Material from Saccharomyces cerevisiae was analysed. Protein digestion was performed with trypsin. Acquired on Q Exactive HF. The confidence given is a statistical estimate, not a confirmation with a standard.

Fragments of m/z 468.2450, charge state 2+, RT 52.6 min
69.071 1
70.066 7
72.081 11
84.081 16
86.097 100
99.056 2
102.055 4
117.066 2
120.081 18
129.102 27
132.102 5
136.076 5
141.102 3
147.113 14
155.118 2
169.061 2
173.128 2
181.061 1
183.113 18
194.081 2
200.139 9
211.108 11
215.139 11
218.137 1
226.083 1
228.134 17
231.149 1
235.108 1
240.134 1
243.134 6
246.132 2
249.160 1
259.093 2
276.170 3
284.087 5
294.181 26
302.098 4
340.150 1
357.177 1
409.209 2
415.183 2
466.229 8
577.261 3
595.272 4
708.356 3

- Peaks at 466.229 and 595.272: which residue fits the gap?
  The spacing comes out at 129.043. That corresponds to glutamate (E), residue mass 129.043.

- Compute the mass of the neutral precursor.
  Applying (m/z − 1.00728) × 2 yields 934.475 Da.

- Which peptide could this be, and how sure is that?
  1. LNLEGDFK, 0.99

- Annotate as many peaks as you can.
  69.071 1 none
70.066 7 none
72.081 11 none
84.081 16 immonium K-NH3
86.097 100 immonium L/I
99.056 2 none
102.055 4 immonium E
117.066 2 none
120.081 18 immonium F
129.102 27 y1-H2O
132.102 5 none
136.076 5 none
141.102 3 none
147.113 14 y1
155.118 2 none
169.061 2 none
173.128 2 none
181.061 1 none
183.113 18 none
194.081 2 none
200.139 9 a2
211.108 11 b2-NH3
215.139 11 internal LE-CO
218.137 1 none
226.083 1 none
228.134 17 b2
231.149 1 none
235.108 1 none
240.134 1 none
243.134 6 internal LE
246.132 2 none
249.160 1 none
259.093 2 none
276.170 3 y2-H2O
284.087 5 internal EGD-H2O
294.181 26 y2
302.098 4 internal EGD
340.150 1 none
357.177 1 internal NLE
409.209 2 y3
415.183 2 internal LEGD
466.229 8 y4
577.261 3 y5-H2O
595.272 4 y5
708.356 3 y6

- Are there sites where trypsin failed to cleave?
  No, none.

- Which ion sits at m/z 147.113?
  The ion y1 gives the peak at m/z 147.113; it corresponds to the last residue (K), charge 1+.

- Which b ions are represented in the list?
  b2.

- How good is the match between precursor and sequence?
  A theoretical m/z of 468.2453 puts the error at -0.6 ppm.